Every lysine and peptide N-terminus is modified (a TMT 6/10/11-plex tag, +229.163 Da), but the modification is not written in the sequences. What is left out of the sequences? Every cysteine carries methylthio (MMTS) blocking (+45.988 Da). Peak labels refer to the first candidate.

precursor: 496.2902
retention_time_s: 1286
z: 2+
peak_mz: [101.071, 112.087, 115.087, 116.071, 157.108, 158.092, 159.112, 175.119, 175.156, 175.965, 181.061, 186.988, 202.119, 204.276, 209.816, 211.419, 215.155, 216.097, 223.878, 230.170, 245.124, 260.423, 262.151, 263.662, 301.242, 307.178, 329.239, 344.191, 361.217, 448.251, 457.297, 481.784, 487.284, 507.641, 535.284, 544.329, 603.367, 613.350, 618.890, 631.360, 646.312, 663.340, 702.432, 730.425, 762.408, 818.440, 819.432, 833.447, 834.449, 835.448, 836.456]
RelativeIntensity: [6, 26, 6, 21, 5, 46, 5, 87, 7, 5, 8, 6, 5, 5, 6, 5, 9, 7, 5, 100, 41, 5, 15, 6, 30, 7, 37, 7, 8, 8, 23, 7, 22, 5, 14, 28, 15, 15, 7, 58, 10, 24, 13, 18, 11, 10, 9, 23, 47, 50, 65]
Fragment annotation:
175.12 → y1 +R
262.15 → y2 +S
361.22 → y3 +V
448.25 → y4 +S
535.28 → y5 +S
663.34 → y6 +Q
329.24 → b1 +V
457.30 → b2 +Q
544.33 → b3 +S
631.36 → b4 +S
730.43 → b5 +V
157.11 → y1-H2O
158.09 → y1-NH3
245.12 → y2-NH3
344.19 → y3-NH3
646.31 → y6-NH3
613.35 → b4-H2O
301.24 → a1
603.37 → a4
702.43 → a5
487.28 → precursor-H2O(2+)
216.10 → int(QS)
101.07 → Imm-Q
112.09 → Imm-R-NH3
230.17 → cleaved tag
Proposed sequence: VQSSVSR - near certain
Elemental formula: C38[13C]4H75N12[15N]O14 | Error: -0.3 ppm | Matched intensity: 66% | Cleavages seen: 6 of 6 | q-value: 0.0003 | Protein match: Synaptopodin-2 (SYNPO2, G1SW82) | Residues: 544-550 | Protein's organism: Oryctolagus cuniculus | Order not fixed by the main ion series: none

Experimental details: Source species: Oryctolagus cuniculus. Sample conditions: strain: New Zealand White; material: left ventricular myocardium; tmt channels: daunorubicin-treated and saline control, 3 animals each. Digestion enzyme: trypsin. The mass spectrometer used was Q Exactive, with HCD as the fragmentation method.